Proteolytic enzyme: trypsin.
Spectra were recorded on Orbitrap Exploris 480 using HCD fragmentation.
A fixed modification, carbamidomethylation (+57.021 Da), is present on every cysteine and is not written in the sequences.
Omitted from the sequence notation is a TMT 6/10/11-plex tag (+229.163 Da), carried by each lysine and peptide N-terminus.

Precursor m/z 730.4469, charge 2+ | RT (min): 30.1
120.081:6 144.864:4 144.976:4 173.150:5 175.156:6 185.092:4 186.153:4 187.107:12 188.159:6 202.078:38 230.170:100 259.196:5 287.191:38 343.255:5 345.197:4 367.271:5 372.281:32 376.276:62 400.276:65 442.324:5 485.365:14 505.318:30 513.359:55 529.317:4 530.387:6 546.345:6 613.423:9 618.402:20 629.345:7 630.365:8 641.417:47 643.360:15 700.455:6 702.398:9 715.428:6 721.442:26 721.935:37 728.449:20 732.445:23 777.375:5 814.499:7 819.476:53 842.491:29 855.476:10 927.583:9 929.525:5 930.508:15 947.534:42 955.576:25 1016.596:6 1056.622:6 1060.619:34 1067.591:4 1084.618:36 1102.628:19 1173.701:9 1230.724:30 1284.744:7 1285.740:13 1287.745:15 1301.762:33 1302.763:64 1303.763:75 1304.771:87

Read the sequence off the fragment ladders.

For precursor m/z 730.4469 and charge 2+: neutral mass 1458.879 Da.

y ladder (C-terminus first), start = water + proton (19.018):
y1 376.276: +357.258 = K(+229.16)
y2 505.318: +129.042 = E
y3 618.402: +113.084 = L/I
y4 732.445: +114.043 = N
y5 819.476: +87.031 = S
y6 947.534: +128.058 = Q
y7 1060.619: +113.085 = L/I
y8 1173.701: +113.082 = L/I
Gap from the last y ion to MH+: 286.19 = G with the terminal +229.16

b ladder from the N-terminus, baseline proton = 1.007:
b1 287.191: +286.184 = G with the terminal +229.16
b2 400.276: +113.085 = L/I
b3 513.359: +113.083 = L/I
b4 641.417: +128.058 = Q
b5 728.449: +87.032 = S
b6 842.491: +114.042 = N
b7 955.576: +113.085 = L/I
b8 1084.618: +129.042 = E
The gap from the last b ion to the whole peptide (MH+, less water) is 357.26, which corresponds to K(+229.16)

The matched peptide reads GLLQSNLEK and has a calculated mass of 1458.881 Da. The masses do not tell L from I, so that choice is not read from the ladders.

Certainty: confident
Annotated peaks:
y1	376.28
y2	505.32
y3	618.40
y4	732.45
y5	819.48
y6	947.53
y7	1060.62
y8	1173.70
b1	287.19
b2	400.28
b3	513.36
b4	641.42
b5	728.45
b6	842.49
b7	955.58
b8	1084.62
y6-H2O	929.53
y6-NH3	930.51
b8-NH3	1067.59
a1	259.20
a2	372.28
a3	485.37
a4	613.42
a5	700.46
a6	814.50
a7	927.58
a8	1056.62
prec-H2O++	721.44
prec-NH3++	721.94
cleaved tag	230.17